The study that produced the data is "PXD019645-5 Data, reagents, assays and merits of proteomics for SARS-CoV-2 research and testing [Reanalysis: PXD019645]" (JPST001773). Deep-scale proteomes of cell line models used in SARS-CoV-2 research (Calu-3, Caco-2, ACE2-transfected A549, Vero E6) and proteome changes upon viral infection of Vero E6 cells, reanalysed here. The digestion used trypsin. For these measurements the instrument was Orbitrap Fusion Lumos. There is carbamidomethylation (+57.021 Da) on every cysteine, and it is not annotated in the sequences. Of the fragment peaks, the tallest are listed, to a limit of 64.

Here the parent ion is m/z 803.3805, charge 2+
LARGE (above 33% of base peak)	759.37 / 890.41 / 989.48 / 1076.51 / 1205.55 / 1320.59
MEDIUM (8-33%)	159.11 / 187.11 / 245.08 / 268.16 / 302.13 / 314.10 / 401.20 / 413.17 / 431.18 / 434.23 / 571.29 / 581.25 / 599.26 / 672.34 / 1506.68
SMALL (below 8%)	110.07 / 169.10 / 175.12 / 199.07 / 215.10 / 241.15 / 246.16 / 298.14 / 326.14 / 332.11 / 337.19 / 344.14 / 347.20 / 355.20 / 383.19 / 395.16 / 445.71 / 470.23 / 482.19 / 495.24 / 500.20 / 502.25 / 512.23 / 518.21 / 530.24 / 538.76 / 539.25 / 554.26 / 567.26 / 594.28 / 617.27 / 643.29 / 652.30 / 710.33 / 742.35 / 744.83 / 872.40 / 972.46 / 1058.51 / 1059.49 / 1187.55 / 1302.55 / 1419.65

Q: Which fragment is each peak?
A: 175.12 y1 +R, 246.16 y2 +A, 347.20 y3 +T, 434.23 y4 +S, 571.29 y5 +H, 672.34 y6 +T, 759.37 y7 +S, 890.41 y8 +M, 445.71 y8^2, 989.48 y9 +V, 495.24 y9^2, 1076.51 y10 +S, 538.76 y10^2, 1205.55 y11 +E, 1320.59 y12 +D, 1419.65 y13 +V, 710.33 y13^2, 1506.68 y14 +S, 187.11 b2 +VS, 401.20 b4 +VD, 530.24 b5 +E, 617.27 b6 +S, 742.35 y7-NH3, 872.40 y8-H2O, 972.46 y9-NH3, 1058.51 y10-H2O, 1059.49 y10-NH3, 1187.55 y11-H2O, 594.28 y11-H2O^2, 744.83 y14-H2O^2, 169.10 b2-H2O, 268.16 b3-H2O, 383.19 b4-H2O, 512.23 b5-H2O, 599.26 b6-H2O, 159.11 a2, 502.25 a5, 215.10 internal VD, 245.08 internal DE, 302.13 internal SVD, 314.10 internal DES-H2O, 332.11 internal DES, 344.14 internal VDE, 431.18 internal SVDE, 110.07 imm H

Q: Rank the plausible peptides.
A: VSVDESVMSTHSTAR (secure, 99%)

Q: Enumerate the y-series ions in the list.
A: y1, y2, y3, y4, y5, y6, y7, y8, y9, y10, y11, y12, y13 and y14.

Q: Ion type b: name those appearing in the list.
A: b2, b4, b5 and b6.

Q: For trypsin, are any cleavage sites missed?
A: No.

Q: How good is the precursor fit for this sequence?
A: theoretical_mz=803.3805; error=0.0 ppm.